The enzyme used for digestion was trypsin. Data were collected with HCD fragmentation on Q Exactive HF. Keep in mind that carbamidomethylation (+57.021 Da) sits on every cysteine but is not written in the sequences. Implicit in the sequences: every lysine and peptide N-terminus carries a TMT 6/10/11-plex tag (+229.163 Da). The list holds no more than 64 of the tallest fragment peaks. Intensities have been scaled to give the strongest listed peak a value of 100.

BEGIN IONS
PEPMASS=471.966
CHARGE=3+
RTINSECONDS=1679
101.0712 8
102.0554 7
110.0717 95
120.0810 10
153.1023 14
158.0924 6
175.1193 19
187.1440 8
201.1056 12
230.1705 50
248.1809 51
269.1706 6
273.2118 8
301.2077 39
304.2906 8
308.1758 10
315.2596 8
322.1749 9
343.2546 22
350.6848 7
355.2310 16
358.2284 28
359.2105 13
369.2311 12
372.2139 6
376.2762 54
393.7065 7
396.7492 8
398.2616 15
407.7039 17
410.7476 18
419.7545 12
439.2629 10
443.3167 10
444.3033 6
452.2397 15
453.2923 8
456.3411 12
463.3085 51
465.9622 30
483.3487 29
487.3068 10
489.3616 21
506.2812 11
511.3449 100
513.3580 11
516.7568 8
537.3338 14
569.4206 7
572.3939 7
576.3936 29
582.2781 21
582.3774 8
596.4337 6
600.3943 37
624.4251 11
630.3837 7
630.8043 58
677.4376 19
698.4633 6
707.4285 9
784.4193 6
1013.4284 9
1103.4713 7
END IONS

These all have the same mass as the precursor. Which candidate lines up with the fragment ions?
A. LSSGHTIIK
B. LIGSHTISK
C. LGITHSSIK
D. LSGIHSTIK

Choice B, LIGSHTISK.

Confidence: 99%
Peak annotations:
  110.0717 immonium H
  230.1705 cleaved tag
  315.2596 a1
  343.2546 b1
  369.2311 b5 2+
  376.2762 y1
  410.7476 b6-H2O 2+
  419.7545 b6 2+
  456.3411 b2
  463.3085 y2
  465.9622 parent-H2O 3+
  513.3580 b3
  572.3939 a4
  576.3936 y3
  582.3774 b4-H2O
  600.3943 b4
  677.4376 y4